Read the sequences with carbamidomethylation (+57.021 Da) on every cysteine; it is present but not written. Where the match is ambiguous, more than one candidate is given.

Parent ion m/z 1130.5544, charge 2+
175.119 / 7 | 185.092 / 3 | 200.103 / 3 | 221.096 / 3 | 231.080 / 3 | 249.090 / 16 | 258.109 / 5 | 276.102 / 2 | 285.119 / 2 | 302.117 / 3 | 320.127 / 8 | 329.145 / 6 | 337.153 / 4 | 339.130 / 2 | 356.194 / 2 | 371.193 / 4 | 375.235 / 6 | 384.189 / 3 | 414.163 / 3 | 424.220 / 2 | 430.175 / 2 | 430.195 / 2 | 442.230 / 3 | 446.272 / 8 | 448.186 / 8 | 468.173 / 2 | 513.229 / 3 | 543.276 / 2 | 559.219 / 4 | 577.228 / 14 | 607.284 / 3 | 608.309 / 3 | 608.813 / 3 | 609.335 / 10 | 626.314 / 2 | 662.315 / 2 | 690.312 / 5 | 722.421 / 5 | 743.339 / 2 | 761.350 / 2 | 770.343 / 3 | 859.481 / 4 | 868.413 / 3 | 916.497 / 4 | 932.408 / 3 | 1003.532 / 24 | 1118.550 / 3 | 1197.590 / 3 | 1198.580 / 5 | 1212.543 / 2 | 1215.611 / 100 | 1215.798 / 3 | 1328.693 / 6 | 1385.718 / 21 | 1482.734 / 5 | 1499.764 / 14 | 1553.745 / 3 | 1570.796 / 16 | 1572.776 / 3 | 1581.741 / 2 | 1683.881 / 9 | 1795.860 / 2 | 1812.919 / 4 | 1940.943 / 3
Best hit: M(ox)TAQELANGIPDSGHLYASIR
Certainty: 99%
Mods: oxidation on M1; Elemental formula: C96H154N28O33S; Calculated mass: 2259.0954 Da; Backbone bonds with an ion: 18 of 20; Protein: Presequence protease, mitochondrial (PITRM1, Q5JRX3); Precursor neutral mass: 2259.094 Da; Order not fixed by the main ion series: M1-T2, S19-I20
Peak annotations:
| m/z | ion |
|---|---|
| 175.119 | y1 |
| 185.092 | b2-CH4SO |
| 200.103 | internal AQ |
| 221.096 | a2 |
| 231.080 | b2-H2O |
| 249.090 | b2 |
| 258.109 | internal QE |
| 302.117 | b3-H2O |
| 320.127 | b3 |
| 329.145 | internal AQE |
| 356.194 | internal LANG |
| 371.193 | internal QEL |
| 375.235 | y3 |
| 384.189 | b4-CH4SO |
| 430.175 | b4-H2O |
| 430.195 | internal TAQE |
| 442.230 | internal AQEL |
| 446.272 | y4 |
| 448.186 | b4 |
| 513.229 | b5-CH4SO |
| 559.219 | b5-H2O |
| 577.228 | b5 |
| 607.284 | internal PDSGHL |
| 608.309 | y11^2 |
| 608.813 | y11^2 13C |
| 609.335 | y5 |
| 626.314 | b6-CH4SO |
| 662.315 | a6 |
| 690.312 | b6 |
| 722.421 | y6 |
| 743.339 | b7-H2O |
| 761.350 | b7 |
| 859.481 | y7 |
| 868.413 | b9-CH4SO |
| 916.497 | y8 |
| 932.408 | b9 |
| 1003.532 | y9 |
| 1118.550 | y10 |
| 1197.590 | y11-H2O |
| 1198.580 | y11-NH3 |
| 1215.611 | y11 |
| 1328.693 | y12 |
| 1385.718 | y13 |
| 1482.734 | y14-NH3 |
| 1499.764 | y14 |
| 1570.796 | y15 |
| 1683.881 | y16 |
| 1812.919 | y17 |

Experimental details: The sample is from Homo sapiens. The peptides come from proteins digested with trypsin. The peptide ions were fragmented by HCD.